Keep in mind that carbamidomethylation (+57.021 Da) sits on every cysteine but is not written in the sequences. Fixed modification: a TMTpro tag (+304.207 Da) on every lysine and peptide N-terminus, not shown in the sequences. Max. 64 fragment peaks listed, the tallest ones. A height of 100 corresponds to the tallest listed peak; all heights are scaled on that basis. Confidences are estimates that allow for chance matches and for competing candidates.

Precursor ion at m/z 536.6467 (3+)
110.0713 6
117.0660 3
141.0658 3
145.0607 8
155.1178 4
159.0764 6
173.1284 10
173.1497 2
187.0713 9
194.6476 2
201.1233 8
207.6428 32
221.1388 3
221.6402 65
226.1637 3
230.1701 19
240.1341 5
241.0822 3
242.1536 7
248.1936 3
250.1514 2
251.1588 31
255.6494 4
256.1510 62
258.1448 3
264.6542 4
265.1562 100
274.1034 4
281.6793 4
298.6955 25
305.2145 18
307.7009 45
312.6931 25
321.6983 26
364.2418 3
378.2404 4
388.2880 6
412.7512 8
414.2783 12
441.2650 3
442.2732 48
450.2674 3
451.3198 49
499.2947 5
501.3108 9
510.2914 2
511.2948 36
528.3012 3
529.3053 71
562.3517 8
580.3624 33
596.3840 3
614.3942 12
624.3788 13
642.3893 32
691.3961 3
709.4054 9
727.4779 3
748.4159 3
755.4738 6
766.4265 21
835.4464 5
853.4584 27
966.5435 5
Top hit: HSLLSGEEK - near certain
Precursor error: +0.4 ppm | Intensity explained: 79% | Cleavages seen: 8 of 8 | Species: Homo sapiens | Order taken from the database: none
Interpreted peaks:
110.0713 6 imm(H)
117.0660 3 SG-CO internal
141.0658 3 ?
145.0607 8 SG internal
155.1178 4 ?
159.0764 6 GE-CO internal
173.1284 10 SL-CO internal
173.1497 2 ?
187.0713 9 GE internal
194.6476 2 ?
201.1233 8 SL internal
207.6428 32 ?
221.1388 3 ?
221.6402 65 b1 2+
226.1637 3 y1 2+
230.1701 19 ?
240.1341 5 LSG-H2O internal
241.0822 3 ?
242.1536 7 ?
248.1936 3 ?
250.1514 2 ?
251.1588 31 ?
255.6494 4 ?
256.1510 62 b2-H2O 2+
258.1448 3 LSG internal
264.6542 4 ?
265.1562 100 b2 2+
274.1034 4 SGE internal
281.6793 4 y2-H2O 2+
298.6955 25 ?
305.2145 18 intact tag
307.7009 45 ?
312.6931 25 b3-H2O 2+
321.6983 26 b3 2+
364.2418 3 ?
378.2404 4 b4 2+
388.2880 6 ?
412.7512 8 b5-H2O 2+
414.2783 12 a1
441.2650 3 b6-H2O 2+
442.2732 48 b1
450.2674 3 b6 2+
451.3198 49 y1
499.2947 5 ?
501.3108 9 a2
510.2914 2 ?
511.2948 36 b2-H2O
528.3012 3 ?
529.3053 71 b2
562.3517 8 y2-H2O
580.3624 33 y2
596.3840 3 ?
614.3942 12 a3
624.3788 13 b3-H2O
642.3893 32 b3
691.3961 3 y3-H2O
709.4054 9 y3
727.4779 3 a4
748.4159 3 y4-H2O
755.4738 6 b4
766.4265 21 y4
835.4464 5 y5-H2O
853.4584 27 y5
966.5435 5 y6

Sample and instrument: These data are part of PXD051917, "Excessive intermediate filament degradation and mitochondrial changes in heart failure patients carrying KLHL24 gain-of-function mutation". This one is from Homo sapiens. The protease here was trypsin. Instrument and fragmentation method: Orbitrap Exploris 480, HCD.